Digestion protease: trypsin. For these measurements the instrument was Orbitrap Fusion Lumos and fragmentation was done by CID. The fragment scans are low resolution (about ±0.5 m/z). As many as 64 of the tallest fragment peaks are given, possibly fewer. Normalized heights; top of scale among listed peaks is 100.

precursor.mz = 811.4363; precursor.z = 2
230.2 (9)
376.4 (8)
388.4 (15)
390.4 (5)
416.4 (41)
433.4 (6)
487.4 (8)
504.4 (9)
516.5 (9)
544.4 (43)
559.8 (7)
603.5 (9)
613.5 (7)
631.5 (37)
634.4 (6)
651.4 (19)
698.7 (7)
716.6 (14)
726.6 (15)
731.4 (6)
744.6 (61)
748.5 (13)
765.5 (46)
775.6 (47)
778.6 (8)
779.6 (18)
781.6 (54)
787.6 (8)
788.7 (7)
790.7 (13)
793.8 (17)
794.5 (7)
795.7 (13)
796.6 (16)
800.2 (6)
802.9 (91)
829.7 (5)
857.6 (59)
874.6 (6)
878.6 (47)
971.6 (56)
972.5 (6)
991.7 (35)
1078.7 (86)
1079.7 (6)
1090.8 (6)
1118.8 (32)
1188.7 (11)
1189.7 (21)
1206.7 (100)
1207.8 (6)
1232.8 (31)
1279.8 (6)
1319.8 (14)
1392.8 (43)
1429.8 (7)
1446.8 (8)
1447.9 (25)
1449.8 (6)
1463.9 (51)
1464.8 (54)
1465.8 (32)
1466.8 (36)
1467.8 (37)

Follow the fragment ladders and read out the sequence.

The precursor appears at m/z 811.4363 with charge 2+; its neutral mass is 1620.858 Da.

y series | from C-terminus | start H2O + H+ (19.018):
y(n) 390.4: +371.4 = a gap that this step does not resolve
y(n) 504.4: +114.0 = N
y(n) 651.4: +147.0 = F
y(n) 765.5: +114.1 = N
y(n) 878.6: +113.1 = L/I
y(n) 991.7: +113.1 = L/I
y(n) 1078.7: +87.0 = S
y(n) 1206.7: +128.0 = Q
From the final y ion to the whole peptide (MH+): 415.2 = W with the terminal +229.16

b ions, from the N-terminus, starting at a proton (1.007):
b1 416.4: +415.4 = W with the terminal +229.16
b2 544.4: +128.0 = Q
b3 631.5: +87.1 = S
b4 744.6: +113.1 = L/I
b5 857.6: +113.0 = L/I
b6 971.6: +114.0 = N
b7 1118.8: +147.2 = F
b8 1232.8: +114.0 = N
b9 1319.8: +87.0 = S
b10 1447.9: +128.1 = Q
Last b -> MH+ - H2O (whole peptide): 156.0 = R

[TMT6plex]-WQSLLNFNSQR matches; calculated mass 1620.858 Da. Telling L from I takes more than these masses.

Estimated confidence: 0.99
Peak identities: 390.4 y3, 504.4 y4, 651.4 y5, 765.5 y6, 878.6 y7, 991.7 y8, 1078.7 y9, 1206.7 y10, 416.4 b1, 544.4 b2, 631.5 b3, 744.6 b4, 857.6 b5, 971.6 b6, 1118.8 b7, 1232.8 b8, 1319.8 b9, 1447.9 b10, 634.4 y5-NH3, 748.5 y6-NH3, 1188.7 y10-H2O, 1189.7 y10-NH3, 613.5 b3-H2O, 726.6 b4-H2O, 1429.8 b10-H2O, 388.4 a1, 516.5 a2, 603.5 a3, 716.6 a4, 829.7 a5, 1090.8 a7, 487.4 y4-NH3 or y8-H2O++, 972.5 b6 isotope, 1079.7 y9 isotope, 1207.8 y10 isotope